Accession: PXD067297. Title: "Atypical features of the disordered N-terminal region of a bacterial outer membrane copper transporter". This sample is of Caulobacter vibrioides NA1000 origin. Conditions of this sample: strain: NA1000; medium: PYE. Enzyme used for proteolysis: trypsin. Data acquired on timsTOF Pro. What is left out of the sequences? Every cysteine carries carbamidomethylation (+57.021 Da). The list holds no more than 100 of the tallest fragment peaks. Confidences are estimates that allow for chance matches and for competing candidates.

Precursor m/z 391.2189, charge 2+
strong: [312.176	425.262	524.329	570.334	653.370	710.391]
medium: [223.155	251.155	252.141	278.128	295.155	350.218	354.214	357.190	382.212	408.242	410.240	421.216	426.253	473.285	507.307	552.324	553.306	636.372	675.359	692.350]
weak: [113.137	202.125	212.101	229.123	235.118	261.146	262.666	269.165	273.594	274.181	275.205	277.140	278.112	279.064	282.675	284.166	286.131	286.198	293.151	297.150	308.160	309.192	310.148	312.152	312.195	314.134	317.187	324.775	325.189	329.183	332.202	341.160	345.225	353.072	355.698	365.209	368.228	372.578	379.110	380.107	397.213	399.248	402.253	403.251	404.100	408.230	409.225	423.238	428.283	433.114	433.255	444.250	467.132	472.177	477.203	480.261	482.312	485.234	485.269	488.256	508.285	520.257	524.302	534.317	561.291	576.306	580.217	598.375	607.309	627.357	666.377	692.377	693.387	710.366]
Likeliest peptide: AGEVIHR
Confidence in the match: 99%
Not ruled out: none found
Elemental formula: C33H56N12O10 | Monoisotopic mass: 780.4242 Da | Matched intensity: 46% | Cleavages seen: 6 of 6 | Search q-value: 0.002 | Protein: Sensor protein FixL (fixL, A0A0H3C7U2) | Organism: Caulobacter vibrioides | Observed mass: 780.423 Da | Stretches of unproven order: none
Annotation: 312.176 is y2 | 425.262 is y3 | 524.329 is y4 | 262.666 is y4++ | 653.370 is y5 | 710.391 is y6 | 355.698 is y6++ | 607.309 is b6 | 295.155 is y2-NH3 | 408.230 is y3-NH3 | 507.307 is y4-NH3 | 692.377 is y6-H2O | 382.212 is parent-H2O++ | 350.218 is int. VIH